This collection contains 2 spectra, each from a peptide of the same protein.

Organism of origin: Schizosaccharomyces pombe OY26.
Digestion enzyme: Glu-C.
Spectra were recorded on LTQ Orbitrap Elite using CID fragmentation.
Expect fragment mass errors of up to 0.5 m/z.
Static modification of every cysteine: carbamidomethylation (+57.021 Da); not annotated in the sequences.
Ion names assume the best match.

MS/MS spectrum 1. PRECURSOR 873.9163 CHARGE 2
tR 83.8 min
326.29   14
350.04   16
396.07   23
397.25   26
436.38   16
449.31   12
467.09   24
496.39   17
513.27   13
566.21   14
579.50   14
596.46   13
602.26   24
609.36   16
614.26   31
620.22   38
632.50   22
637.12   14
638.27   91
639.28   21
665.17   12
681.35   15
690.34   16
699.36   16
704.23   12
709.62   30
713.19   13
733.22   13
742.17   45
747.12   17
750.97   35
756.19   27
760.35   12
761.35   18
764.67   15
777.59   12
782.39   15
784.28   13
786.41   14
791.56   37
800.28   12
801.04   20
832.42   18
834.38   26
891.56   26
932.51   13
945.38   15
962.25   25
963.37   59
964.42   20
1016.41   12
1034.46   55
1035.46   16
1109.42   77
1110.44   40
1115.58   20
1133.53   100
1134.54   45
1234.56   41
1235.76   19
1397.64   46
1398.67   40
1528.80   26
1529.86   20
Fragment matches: 350.04: y3 +MAE, 513.27: y4 +Y, 614.26: y5 +T, 713.19: y6 +V, 784.28: y7 +A, 1109.42: y10 +PVE, 638.27: b6, 834.38: b8 +PV, 963.37: b9 +E, 1034.46: b10 +A, 1133.53: b11 +V, 1234.56: b12 +T, 1397.64: b13 +Y, 699.36: b13^2, 1528.80: b14 +M, 620.22: b6-H2O, 945.38: b9-H2O, 1016.41: b10-H2O, 1115.58: b11-H2O, 639.28: b6 M+1, 964.42: b9 M+1, 1035.46: b10 M+1, 1110.44: y10 M+1, 1134.54: b11 M+1, 1235.76: b12 M+1, 1398.67: b13 M+1, 1529.86: b14 M+1
Candidate sequences: {"TTKGSYPVEAVTYMAE": "firm"}

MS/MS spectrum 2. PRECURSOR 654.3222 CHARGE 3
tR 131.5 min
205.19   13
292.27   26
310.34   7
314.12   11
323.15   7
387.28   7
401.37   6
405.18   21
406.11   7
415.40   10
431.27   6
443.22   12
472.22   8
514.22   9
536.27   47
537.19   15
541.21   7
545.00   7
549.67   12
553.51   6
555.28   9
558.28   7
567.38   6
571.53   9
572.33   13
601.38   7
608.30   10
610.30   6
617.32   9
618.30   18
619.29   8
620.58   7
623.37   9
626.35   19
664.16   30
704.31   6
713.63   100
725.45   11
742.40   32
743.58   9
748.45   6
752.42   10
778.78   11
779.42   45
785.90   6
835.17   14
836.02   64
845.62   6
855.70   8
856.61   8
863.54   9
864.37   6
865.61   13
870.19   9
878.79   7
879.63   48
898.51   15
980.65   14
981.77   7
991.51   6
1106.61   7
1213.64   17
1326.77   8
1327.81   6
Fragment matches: 205.19: y2 +GE, 292.27: y3 +S, 405.18: y4 +L, 536.27: y5 +M, 748.45: y7 +LV, 863.54: y8 +D, 991.51: y10 +GA, 1106.61: y11 +D, 401.37: b4, 572.33: b6 +GN, 742.40: b8 +AV, 514.22: b11^2 +LDG, 549.67: b12^2 +A, 1213.64: b13 +D, 1326.77: b14 +L, 664.16: b14^2, 713.63: b15^2 +V, 778.78: b16^2 +M, 387.28: y4-H2O, 617.32: y6-H2O, 601.38: y12-H2O^2, 555.28: b6-NH3, 626.35: b7-NH3, 725.45: b8-NH3, 870.19: b18-H2O^2, 898.51: b19-H2O^2, 406.11: y4 M+1, 537.19: y5 M+1, 743.58: b8 M+1, 864.37: y8 M+1, 1327.81: b14 M+1
Candidate sequences: {"VSDVGNAVLDGADLVMLSGE": "firm"}

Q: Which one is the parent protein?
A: Pyruvate kinase (pyk1, Q10208).

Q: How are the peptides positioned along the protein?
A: VSDVGNAVLDGADLVMLSGE (322-341), TTKGSYPVEAVTYMAE (342-357).

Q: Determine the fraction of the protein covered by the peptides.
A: 36/509 residues (7%).